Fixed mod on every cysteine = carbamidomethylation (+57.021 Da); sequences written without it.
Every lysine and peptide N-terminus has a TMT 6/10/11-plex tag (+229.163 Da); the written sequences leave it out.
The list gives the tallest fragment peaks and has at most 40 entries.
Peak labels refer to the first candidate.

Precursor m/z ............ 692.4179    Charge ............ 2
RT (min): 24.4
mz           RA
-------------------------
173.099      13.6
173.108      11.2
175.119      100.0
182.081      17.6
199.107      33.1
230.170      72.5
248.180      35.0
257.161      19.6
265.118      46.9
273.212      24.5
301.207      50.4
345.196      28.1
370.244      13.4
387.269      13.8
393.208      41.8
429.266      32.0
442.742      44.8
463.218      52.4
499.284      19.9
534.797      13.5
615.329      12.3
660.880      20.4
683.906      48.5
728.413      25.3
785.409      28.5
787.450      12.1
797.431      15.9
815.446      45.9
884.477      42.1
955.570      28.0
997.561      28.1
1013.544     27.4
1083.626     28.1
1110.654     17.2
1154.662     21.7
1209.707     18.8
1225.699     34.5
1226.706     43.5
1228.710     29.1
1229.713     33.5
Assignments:
175.119: y1
230.170: cleaved tag
257.161: y2-NH3
273.212: a1
301.207: b1
370.244: y3-NH3
387.269: y3
429.266: b2
683.906: precursor-NH3++
785.409: b6
884.477: b7
955.570: y9
997.561: b8
1083.626: y10
1110.654: b9
1209.707: b10
What it could be:
* AQGGNQVIIVR [0.99]
PTMs: only the fixed ones
Formula: C57[13C]4H107N18[15N]O17
Precursor mass error: +1.1 ppm
Intensity explained: 45%
Bond coverage: 7 of 10

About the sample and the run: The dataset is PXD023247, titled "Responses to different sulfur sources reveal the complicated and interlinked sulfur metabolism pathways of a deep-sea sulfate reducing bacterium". Organism of origin: Oceanidesulfovibrio marinus. Enzyme: trypsin. Measured on Q Exactive Plus (HCD).